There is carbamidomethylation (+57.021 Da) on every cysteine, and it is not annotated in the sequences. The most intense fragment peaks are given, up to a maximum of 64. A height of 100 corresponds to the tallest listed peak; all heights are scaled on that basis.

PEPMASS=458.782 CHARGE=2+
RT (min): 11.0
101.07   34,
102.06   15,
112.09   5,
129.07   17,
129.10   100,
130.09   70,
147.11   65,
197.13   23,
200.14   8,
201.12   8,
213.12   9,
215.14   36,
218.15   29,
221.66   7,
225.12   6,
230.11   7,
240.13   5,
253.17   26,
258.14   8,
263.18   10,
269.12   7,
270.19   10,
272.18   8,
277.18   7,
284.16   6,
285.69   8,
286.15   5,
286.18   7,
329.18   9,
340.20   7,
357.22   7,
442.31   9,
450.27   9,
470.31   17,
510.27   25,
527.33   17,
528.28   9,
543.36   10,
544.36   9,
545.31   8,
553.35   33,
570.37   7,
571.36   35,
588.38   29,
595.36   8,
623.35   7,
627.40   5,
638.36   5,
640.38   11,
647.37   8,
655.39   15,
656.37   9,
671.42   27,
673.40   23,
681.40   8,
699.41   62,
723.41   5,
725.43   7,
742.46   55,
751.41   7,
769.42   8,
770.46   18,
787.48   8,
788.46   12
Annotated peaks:
m/z 101.07: imm Q
m/z 112.09: imm R-NH3
m/z 129.10: y1-H2O
m/z 130.09: y1-NH3
m/z 147.11: y1
m/z 200.14: y2-H2O
m/z 201.12: y2-NH3
m/z 218.15: y2
m/z 253.17: b2-NH3
m/z 270.19: b2
m/z 277.18: b5-H2O^2+
m/z 286.18: b5^2+
m/z 329.18: y3-NH3
m/z 340.20: b3-NH3
m/z 357.22: b3
m/z 442.31: a4
m/z 450.27: parent-NH3^2+
m/z 470.31: b4
m/z 543.36: a5
m/z 553.35: b5-H2O
m/z 571.36: b5
m/z 647.37: y6
m/z 671.42: a6
m/z 681.40: b6-H2O
m/z 699.41: b6
m/z 742.46: a7
m/z 770.46: b7
Match: LRSLTQAK (secure, 99%)
Molecular formula: C39H73N13O12 | Calculated monoisotopic mass: 915.5502 Da | Share of listed intensity explained: 62% | Bonds covered: 6 of 7 | Source protein: Ribosome-binding protein 1 (Rrbp1, Q99PL5) | Protein's organism: Mus musculus | Measured neutral mass: 915.549 Da | Residues whose order the peaks leave open: L1-R2
Probably mixed in: EIERLQK, charge 2, m/z 458.27; its peaks: b4 528.28, y4 544.36, y5 673.40, b6 769.42

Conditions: The sample under study is from Mus musculus. The sample: fraction: SAX fraction pH 11. Digestion: trypsin. Acquired with HCD fragmentation.